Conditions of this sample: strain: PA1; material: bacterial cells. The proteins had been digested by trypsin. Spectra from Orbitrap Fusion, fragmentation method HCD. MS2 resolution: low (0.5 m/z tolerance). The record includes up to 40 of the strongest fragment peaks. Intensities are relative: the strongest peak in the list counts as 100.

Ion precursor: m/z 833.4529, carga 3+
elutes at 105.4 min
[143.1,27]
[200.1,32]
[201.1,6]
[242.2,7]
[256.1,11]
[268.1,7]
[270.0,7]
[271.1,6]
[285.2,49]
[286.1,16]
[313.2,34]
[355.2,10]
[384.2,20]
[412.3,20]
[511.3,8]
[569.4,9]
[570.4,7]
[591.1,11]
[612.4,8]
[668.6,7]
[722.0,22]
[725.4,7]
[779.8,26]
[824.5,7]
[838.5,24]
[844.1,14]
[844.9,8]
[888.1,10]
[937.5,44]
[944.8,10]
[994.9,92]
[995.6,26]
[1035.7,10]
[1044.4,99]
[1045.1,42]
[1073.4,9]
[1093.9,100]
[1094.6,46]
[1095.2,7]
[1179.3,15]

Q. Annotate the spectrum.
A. 569.4 [y5], 668.6 [y6], 824.5 [y8], 591.1 [y11^2], 722.0 [y13^2], 779.8 [y14^2], 844.1 [y15^2], 937.5 [y16^2], 994.9 [y17^2], 1044.4 [y18^2], 1093.9 [y19^2], 143.1 [b2], 200.1 [b3], 313.2 [b4], 412.3 [b5], 511.3 [b6], 285.2 [y5^2 or a4], 384.2 [y7^2 or a5]

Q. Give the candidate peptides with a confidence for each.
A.
1. AAGIVVDWEDFDRLSGVVPLIAR: secure, 99%

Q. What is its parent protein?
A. Phosphogluconate dehydratase (edd, A0A2N9AT83), residues 315 to 337.

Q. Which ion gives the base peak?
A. The ion y19^2 accounts for m/z 1093.9: the last 19 residues (VVDWEDFDRLSGVVPLIAR), charge 2+.

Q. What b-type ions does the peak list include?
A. b2, b3, b4, b5 and b6.